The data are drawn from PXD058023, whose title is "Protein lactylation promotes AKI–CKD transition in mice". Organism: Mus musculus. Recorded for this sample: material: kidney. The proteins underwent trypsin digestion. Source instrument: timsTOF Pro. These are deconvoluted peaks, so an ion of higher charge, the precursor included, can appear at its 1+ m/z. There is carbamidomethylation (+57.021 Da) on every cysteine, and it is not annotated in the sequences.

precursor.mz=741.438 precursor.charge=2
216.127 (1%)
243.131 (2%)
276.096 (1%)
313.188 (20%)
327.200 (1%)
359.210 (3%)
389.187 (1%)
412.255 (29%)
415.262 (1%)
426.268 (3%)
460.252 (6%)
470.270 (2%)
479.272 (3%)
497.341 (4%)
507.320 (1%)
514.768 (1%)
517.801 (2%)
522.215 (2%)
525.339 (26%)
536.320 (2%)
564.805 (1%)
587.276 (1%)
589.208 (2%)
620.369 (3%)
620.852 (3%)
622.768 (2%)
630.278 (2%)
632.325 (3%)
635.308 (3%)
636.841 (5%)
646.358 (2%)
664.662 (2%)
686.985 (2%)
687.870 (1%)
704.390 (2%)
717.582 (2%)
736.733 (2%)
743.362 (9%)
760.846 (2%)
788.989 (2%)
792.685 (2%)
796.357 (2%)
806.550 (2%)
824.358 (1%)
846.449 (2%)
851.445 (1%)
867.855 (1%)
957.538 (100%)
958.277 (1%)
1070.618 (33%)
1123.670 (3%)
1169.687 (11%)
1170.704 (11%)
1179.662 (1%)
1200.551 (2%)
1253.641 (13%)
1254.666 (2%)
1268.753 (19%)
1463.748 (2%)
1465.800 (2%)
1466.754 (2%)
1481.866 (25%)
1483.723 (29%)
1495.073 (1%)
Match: NVVVIPK(hib)SVTPSR
Est. probability: 0.90
Modifications: hydroxyisobutyrylation on K7
Molecular formula: C66H116N18O20
Calculated monoisotopic mass: 1480.8613 Da
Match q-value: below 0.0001
Observed mass: 1480.861 Da
Order not shown by the fragments: N1-V2, P6-K7, S8-V9, P11-R13
Labelled peaks:
216.127 (1%) (?)
243.131 (2%) (?)
276.096 (1%) (?)
313.188 (20%) (b3)
327.200 (1%) (?)
359.210 (3%) (?)
389.187 (1%) (?)
412.255 (29%) (b4)
415.262 (1%) (?)
426.268 (3%) (?)
460.252 (6%) (y4)
470.270 (2%) (y8-H2O++)
479.272 (3%) (y8++)
497.341 (4%) (a5)
507.320 (1%) (?)
514.768 (1%) (?)
517.801 (2%) (?)
522.215 (2%) (?)
525.339 (26%) (b5)
536.320 (2%) (?)
564.805 (1%) (?)
587.276 (1%) (?)
589.208 (2%) (?)
620.369 (3%) (?)
620.852 (3%) (?)
622.768 (2%) (?)
630.278 (2%) (?)
632.325 (3%) (?)
635.308 (3%) (?)
636.841 (5%) (?)
646.358 (2%) (y6)
664.662 (2%) (?)
686.985 (2%) (?)
687.870 (1%) (?)
704.390 (2%) (?)
717.582 (2%) (?)
736.733 (2%) (?)
743.362 (9%) (?)
760.846 (2%) (?)
788.989 (2%) (?)
792.685 (2%) (?)
796.357 (2%) (?)
806.550 (2%) (?)
824.358 (1%) (?)
846.449 (2%) (?)
851.445 (1%) (?)
867.855 (1%) (?)
957.538 (100%) (y8)
958.277 (1%) (?)
1070.618 (33%) (y9)
1123.670 (3%) (b10)
1169.687 (11%) (y10)
1170.704 (11%) (?)
1179.662 (1%) (?)
1200.551 (2%) (?)
1253.641 (13%) (?)
1254.666 (2%) (?)
1268.753 (19%) (y11)
1463.748 (2%) (?)
1465.800 (2%) (?)
1466.754 (2%) (?)
1481.866 (25%) (prec)
1483.723 (29%) (?)
1495.073 (1%) (?)